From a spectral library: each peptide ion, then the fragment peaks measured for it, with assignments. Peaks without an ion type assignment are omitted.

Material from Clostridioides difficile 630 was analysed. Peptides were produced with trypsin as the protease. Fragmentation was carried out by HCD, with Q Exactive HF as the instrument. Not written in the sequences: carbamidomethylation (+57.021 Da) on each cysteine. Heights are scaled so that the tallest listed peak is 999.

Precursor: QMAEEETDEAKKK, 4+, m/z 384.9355
102.056 612 E immonium
104.053 47 M immonium
129.103 999 y_1-H2O
130.087 190 y_1-NH3
147.113 251 y_1
173.092 54 internal AE-CO
189.087 79 internal TD-CO
200.139 106 internal AK
201.087 123 internal AE
217.082 139 internal TD
232.112 137 a_2
242.097 161 b_2-H2O
243.079 101 b_2-NH3
245.077 109 internal DE
257.198 130 y_2-H2O
260.106 238 b_2
275.208 169 y_2
293.190 146 y_5-H2O++
302.195 64 y_5++
313.133 195 b_3-H2O
314.116 147 b_3-NH3
331.144 327 b_3
346.124 66 internal ETD
359.708 152 y_6++
401.229 108 y_7-H2O++
403.303 65 y_3
410.233 254 y_7++
442.175 166 b_4-H2O
460.186 101 b_4
465.748 195 y_8-H2O++
474.341 166 y_4
571.220 58 b_5-H2O
585.370 52 y_5-H2O
603.385 150 y_5
718.411 115 y_6
P(correct): 99%